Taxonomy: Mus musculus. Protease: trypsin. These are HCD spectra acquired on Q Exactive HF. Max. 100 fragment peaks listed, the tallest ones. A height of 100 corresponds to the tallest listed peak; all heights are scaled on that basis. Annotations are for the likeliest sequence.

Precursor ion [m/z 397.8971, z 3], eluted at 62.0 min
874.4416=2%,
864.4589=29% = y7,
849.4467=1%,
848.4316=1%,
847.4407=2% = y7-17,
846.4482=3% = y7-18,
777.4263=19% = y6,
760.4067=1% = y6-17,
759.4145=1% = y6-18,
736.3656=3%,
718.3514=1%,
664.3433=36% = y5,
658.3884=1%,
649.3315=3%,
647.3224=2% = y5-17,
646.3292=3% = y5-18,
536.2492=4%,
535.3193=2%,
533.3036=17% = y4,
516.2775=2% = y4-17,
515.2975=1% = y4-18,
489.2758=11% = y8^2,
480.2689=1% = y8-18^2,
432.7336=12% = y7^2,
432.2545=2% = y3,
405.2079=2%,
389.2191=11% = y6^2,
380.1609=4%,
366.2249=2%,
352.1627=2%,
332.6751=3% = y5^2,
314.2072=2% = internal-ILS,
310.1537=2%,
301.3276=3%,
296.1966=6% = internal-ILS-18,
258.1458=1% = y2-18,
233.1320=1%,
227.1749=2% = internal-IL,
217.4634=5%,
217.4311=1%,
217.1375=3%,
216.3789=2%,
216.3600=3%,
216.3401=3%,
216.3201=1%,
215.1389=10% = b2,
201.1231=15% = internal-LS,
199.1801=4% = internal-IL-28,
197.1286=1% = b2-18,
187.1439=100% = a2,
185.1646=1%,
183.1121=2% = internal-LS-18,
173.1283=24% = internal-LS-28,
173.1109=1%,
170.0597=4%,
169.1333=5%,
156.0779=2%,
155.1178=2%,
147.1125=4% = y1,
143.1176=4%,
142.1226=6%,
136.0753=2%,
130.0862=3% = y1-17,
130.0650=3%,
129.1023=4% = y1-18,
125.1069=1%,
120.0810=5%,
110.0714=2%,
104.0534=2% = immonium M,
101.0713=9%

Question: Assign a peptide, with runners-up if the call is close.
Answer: TILSLMTREK (confidence 0.99)

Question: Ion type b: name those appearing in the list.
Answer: b2.